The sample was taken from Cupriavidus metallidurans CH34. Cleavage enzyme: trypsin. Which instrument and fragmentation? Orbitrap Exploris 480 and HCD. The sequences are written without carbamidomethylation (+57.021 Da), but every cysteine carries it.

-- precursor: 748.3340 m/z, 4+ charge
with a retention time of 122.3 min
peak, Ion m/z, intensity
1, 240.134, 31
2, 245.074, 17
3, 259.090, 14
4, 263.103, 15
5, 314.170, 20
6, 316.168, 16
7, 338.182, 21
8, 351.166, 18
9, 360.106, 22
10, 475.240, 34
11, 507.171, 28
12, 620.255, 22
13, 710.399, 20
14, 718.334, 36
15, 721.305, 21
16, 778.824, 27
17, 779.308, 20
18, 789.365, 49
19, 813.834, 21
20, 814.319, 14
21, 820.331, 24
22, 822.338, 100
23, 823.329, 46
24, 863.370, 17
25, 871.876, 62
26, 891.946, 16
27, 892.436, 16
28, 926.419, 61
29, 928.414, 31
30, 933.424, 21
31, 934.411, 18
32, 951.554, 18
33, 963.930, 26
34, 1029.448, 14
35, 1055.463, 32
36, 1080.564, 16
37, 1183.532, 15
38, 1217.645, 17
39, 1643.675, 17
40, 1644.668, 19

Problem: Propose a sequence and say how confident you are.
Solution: AEIFDEDIMAIVSDEEQEHANEHYR, high

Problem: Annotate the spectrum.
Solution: 338.182 [y2], 475.240 [y3], 718.334 [y5], 789.365 [y6], 926.419 [y7], 1055.463 [y8], 1183.532 [y9], 721.305 [y11++], 778.824 [y12++], 1643.675 [y13], 822.338 [y13++], 871.876 [y14++], 928.414 [y15++], 963.930 [y16++], 1029.448 [y17++], 314.170 [b3], 820.331 [b7], 933.424 [b8], 813.834 [y13-NH3++], 863.370 [y14-NH3++], 245.074 [internal-DE], 259.090 [internal-EE], 263.103 [internal-FD], 316.168 [internal-IMA], 360.106 [internal-DED], 507.171 [internal-FDED], 1644.668 [y13 M+1]

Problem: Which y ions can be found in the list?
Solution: y2, y3, y5, y6, y7, y8, y9, y11, y12, y13, y14, y15, y16 and y17.

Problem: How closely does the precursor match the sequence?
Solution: Since the calculated m/z is 748.3332, the error works out to +1.1 ppm.

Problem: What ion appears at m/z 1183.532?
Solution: m/z 1183.532 represents y9, namely the last 9 residues (QEHANEHYR), charge 1+.

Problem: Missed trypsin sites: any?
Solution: There are none.